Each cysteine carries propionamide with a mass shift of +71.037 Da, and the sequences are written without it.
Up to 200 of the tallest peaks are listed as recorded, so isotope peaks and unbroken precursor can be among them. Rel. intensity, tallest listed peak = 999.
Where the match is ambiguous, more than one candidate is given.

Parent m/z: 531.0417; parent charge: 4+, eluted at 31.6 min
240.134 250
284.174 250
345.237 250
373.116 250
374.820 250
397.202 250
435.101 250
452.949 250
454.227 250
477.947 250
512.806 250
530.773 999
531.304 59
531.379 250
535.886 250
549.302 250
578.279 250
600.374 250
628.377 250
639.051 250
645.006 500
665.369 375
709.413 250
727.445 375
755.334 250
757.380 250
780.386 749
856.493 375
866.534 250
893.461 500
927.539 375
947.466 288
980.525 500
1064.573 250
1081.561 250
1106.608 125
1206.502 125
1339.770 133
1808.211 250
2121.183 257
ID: AVEKLSVEALTSLDGEFKGK
Conf.: 90%
Mods: none
Molecular formula: C94H157N23O32
Monoisotopic mass: 2120.1365 Da
Explained intensity: 35%
Bonds covered: 9 of 19
From protein: creatine kinase (ckma, A0A8C4GJ74)
Position in protein: 153-172
Protein's organism: Dicentrarchus labrax
What each peak is: a6 (600.374); b6 (628.377); y6 (665.369); b7-18 (709.413); b7 (727.445); y7 (780.386); b8 (856.493); y8 (893.461); b9 (927.539); y9 (980.525); y10 (1081.561)

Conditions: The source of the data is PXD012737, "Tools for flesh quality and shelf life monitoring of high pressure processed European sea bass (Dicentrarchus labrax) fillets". The analysed material came from Dicentrarchus labrax. Proteins were digested with trypsin. Analysis was carried out on TripleTOF 5600.